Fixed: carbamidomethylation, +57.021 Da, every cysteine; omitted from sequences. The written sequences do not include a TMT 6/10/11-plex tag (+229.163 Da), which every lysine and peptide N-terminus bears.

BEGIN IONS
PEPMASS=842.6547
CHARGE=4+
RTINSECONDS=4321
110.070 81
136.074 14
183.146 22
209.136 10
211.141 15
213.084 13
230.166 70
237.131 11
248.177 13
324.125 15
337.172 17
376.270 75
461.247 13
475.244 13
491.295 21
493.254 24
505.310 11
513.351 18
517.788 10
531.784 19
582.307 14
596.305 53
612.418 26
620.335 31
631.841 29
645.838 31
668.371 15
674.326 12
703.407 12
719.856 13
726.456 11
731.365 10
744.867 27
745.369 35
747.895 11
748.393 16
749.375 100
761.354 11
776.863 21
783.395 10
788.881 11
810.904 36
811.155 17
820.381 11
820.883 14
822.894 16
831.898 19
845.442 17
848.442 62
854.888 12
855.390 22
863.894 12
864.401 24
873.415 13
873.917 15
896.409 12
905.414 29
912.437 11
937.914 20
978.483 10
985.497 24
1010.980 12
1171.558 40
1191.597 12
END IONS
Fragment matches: y(1) (376.270) | y(2) (491.295) | y(3) (620.335) | y(4) (749.375) | y(5) (848.442) | y(6) (985.497) | y(6)^2 (493.254) | y(8) (1171.558) | y(11)^2 (747.895) | b(4)^2 (337.172) | b(6)^2 (475.244) | b(7)^2 (531.784) | b(8) (1191.597) | b(8)^2 (596.305) | b(9)^2 (645.838) | b(11)^2 (776.863) | b(12)^2 (820.381) | b(13)^2 (863.894) | y(4)-H2O (731.365) | b(13)-H2O^2 (854.888) | b(13)-NH3^2 (855.390) | internal-PL-CO (183.146) | internal-HV-CO (209.136) | internal-PL (211.141) | internal-HV (237.131) | internal-GEH (324.125) | imm(H) (110.070) | imm(Y) (136.074) | intact tag (230.166) | y(11)^2 M+1 (748.393) | b(12)^2 M+1 (820.883) | b(13)^2 M+1 (864.401)
Rank 1: DGRDYIIEVM[Oxidation]DSSM[Oxidation]PLIGEHVEEDK - confident, 99%
Monoisotopic mass: 3366.6365 Da; Intensity explained: 63%; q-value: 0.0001; Measured neutral mass: 3366.590 Da; Residues whose order the peaks leave open: D1-D4, Y5-I6, M10-D11, P15-I17, G18-E19

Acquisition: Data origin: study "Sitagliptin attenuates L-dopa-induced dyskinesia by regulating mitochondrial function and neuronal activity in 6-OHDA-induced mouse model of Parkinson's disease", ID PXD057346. Sample organism: Mus musculus. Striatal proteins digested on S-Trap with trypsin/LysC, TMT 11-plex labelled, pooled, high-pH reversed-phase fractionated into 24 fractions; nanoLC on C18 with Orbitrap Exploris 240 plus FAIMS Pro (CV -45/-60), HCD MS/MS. Experimental condition: run type: fraction series; material: striatum; mixed conditions: vehicle + L-dopa and sitagliptin + L-dopa; fraction: fraction 01. Enzymatic digestion was performed using trypsin. How were the spectra acquired? On Orbitrap Exploris 240, using HCD.